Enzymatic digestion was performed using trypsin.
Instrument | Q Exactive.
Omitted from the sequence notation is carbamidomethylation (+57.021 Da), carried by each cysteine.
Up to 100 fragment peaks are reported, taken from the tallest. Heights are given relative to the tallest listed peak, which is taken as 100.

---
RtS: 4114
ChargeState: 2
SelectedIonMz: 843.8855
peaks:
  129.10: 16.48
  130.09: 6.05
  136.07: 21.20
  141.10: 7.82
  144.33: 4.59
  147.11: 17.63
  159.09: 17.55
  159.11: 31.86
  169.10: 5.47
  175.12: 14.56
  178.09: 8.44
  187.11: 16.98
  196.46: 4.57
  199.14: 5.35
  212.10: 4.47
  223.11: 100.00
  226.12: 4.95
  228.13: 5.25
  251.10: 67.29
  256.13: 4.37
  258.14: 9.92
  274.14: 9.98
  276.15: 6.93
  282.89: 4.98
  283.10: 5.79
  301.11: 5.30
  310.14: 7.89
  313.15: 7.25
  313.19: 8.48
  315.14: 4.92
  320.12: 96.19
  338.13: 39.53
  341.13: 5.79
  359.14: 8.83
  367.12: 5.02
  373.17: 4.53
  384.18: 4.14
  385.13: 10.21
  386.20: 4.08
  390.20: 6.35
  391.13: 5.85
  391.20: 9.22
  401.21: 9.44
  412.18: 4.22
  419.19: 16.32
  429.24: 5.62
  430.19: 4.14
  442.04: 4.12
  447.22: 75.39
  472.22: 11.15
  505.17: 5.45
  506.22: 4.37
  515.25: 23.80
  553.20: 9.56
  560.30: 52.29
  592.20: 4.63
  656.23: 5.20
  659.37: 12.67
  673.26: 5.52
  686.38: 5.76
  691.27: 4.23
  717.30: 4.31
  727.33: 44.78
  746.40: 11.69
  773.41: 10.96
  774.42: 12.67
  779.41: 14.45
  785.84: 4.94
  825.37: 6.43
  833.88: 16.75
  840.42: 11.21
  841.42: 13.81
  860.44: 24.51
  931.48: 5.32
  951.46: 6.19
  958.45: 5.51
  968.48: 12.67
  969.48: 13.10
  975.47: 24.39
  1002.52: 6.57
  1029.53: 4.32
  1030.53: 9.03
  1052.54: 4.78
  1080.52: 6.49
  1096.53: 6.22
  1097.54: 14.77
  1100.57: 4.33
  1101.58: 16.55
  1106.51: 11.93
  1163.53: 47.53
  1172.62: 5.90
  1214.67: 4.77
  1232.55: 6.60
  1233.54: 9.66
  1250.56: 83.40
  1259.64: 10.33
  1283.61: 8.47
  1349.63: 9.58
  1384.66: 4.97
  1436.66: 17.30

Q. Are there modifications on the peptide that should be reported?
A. No.

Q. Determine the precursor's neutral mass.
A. A neutral mass of 1685.756 Da follows from (m/z − 1.00728) × 2.

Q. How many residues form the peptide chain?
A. Length: 16 residues.

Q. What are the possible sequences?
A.
#1 SYSVSGMDNSVIGNEK (prob. 0.99)

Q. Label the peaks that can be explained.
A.
223.11  a2
320.12  b3-H2O
1250.56  y12
447.22  y4
251.10  b2
560.30  y5
1163.53  y11
338.13  b3
159.11  internal SV-CO
860.44  y8
975.47  y9
136.07  Y immonium
147.11  y1
1436.66  y14
187.11  internal SV
129.10  y1-H2O
419.19  b4-H2O
659.37  y6
1106.51  y10
746.40  y7
274.14  internal SVS
258.14  y2-H2O
1233.54  y12-NH3
1349.63  y13
310.14  a3
276.15  y2
1232.55  y12-H2O
390.20  y3
130.09  y1-NH3
391.13  internal SGMD
283.10  internal GNE-H2O
958.45  y9-NH3
169.10  internal SV-H2O
301.11  internal GNE
373.17  y3-NH3
256.13  internal SVS-H2O
506.22  b5-H2O
430.19  y4-NH3

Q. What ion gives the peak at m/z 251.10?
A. m/z 251.10 is due to b2, that is, the first 2 residues (SY), charge 1+.

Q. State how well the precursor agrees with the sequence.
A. Compared with the calculated m/z (843.8856), the error amounts to -0.1 ppm.

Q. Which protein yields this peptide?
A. Keratin, type I cytoskeletal 13-like (LOC115575999, A0A671WD09), residues 72 to 87.